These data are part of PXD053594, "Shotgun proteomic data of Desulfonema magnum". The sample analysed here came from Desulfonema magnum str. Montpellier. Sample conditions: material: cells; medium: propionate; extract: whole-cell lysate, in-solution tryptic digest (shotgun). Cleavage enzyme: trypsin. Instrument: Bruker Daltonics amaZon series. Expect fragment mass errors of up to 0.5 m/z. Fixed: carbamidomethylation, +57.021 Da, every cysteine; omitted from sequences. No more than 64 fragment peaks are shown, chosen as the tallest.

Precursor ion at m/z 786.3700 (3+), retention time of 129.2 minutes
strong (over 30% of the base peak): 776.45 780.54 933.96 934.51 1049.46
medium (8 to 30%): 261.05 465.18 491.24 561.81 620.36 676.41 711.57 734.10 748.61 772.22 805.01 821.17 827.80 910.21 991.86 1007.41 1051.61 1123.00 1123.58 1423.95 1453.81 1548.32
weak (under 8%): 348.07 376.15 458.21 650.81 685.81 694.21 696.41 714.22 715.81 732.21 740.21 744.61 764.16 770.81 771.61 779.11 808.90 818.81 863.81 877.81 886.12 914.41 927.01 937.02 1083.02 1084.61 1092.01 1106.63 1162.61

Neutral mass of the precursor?
A neutral mass of 2356.088 Da follows from (m/z − 1.00728) × 3.

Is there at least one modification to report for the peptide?
No.

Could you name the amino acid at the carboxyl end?
Lysine, symbol K.

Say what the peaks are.
561.81: y9 2+, 676.41: y11 2+, 734.10: y12 2+, 821.17: y14 2+, 933.96: y16 2+, 991.86: y17 2+, 1123.00: y19 2+, 261.05: b2, 376.15: b3, 491.24: b4, 696.41: b12 2+, 827.80: b14 2+, 348.07: a3, 776.45: a7, 1049.46: b18 2+ or y18 2+, 780.54: p-H2O 3+

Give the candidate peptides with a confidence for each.
IFDDPESSDNDRYVALEMLK
Assignment confidence: 0.99

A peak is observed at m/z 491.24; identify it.
m/z 491.24: b4, the first 4 residues (IFDD), charge 1+.

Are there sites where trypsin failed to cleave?
Missed cleavages: 1; C-terminal to R12.

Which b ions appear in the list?
b2, b3, b4, b12 and b14.

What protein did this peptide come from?
Fumarate hydratase class I (fumA, A0A975BU05), residues 71 to 90.